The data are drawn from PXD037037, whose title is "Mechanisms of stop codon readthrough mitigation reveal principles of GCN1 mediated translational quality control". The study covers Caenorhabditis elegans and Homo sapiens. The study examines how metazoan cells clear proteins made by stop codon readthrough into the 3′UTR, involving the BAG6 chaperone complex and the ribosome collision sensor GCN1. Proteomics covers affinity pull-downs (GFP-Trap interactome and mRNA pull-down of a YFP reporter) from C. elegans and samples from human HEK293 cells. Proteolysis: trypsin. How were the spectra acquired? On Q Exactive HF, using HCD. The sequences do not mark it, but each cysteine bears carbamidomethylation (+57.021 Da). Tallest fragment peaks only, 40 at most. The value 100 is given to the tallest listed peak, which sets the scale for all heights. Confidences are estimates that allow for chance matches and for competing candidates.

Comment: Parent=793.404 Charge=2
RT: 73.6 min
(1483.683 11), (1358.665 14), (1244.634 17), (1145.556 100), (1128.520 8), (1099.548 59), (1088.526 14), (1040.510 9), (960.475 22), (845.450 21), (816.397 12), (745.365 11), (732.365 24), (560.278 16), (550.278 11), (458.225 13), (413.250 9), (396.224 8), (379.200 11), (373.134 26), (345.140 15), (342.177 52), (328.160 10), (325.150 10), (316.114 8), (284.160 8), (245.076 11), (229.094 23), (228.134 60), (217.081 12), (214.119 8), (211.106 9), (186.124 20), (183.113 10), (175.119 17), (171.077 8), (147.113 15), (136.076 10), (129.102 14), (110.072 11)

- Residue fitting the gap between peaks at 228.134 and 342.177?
  Delta = 114.043; match: asparagine (N) (residue mass 114.043).

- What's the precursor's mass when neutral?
  The expression (m/z − 1.00728) × 2 evaluates to 1584.793 Da.

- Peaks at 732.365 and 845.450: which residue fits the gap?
  The spacing comes out at 113.085. That corresponds to leucine or isoleucine (L/I), residue mass 113.084.

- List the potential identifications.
  INNVGQDINNRLES (very strong)

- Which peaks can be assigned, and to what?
  732.37 -> y6 | 845.45 -> y7 | 960.48 -> y8 | 1088.53 -> y9 | 1145.56 -> y10 | 1244.63 -> y11 | 1358.67 -> y12 | 228.13 -> b2 | 342.18 -> b3 | 217.08 -> y2-H2O | 1128.52 -> y10-NH3 | 211.11 -> b2-NH3 | 325.15 -> b3-NH3 | 186.12 -> int. NV-CO | 214.12 -> int. NV | 229.09 -> int. NN | 328.16 -> int. NNV

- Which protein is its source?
  Slit-like 3 protein (CELE_Y53H1B.2, G5EDV7, Caenorhabditis elegans), residues 180 to 193.

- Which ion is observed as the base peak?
  m/z 1145.556: y10, the last 10 residues (GQDINNRLES), charge 1+.

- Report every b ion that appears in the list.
  b2 and b3.